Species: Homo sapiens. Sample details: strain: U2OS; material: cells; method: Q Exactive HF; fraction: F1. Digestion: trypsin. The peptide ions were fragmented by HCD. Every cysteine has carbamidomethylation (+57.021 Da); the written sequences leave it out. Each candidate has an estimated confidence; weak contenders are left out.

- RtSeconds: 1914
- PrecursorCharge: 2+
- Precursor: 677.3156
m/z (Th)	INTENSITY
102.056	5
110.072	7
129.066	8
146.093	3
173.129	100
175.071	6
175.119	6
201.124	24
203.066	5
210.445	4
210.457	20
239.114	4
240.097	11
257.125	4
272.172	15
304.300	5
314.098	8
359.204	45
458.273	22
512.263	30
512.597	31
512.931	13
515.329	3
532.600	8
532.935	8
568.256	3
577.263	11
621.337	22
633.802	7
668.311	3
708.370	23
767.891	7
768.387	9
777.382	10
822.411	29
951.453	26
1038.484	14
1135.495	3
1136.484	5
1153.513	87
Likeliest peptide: SLN(deam)SENSYVSPR (confidence 99%)
Formula: C56H88N16O23
Calculated mass: 1352.6208 Da
Explained intensity: 71%
Backbone bonds with an ion: 11 of 11
Order taken from the database: none
Matched peaks: 102.056: imm E; 173.129: a2; 175.071: internal N(deam)S-CO; 175.119: y1; 201.124: b2; 203.066: internal N(deam)S; 272.172: y2; 359.204: y3; 458.273: y4; 568.256: y10-H2O^2+; 577.263: y10^2+; 621.337: y5; 633.802: y11^2+; 668.311: prec-H2O^2+; 708.370: y6; 822.411: y7; 951.453: y8; 1038.484: y9; 1135.495: y10-H2O; 1136.484: y10-NH3; 1153.513: y10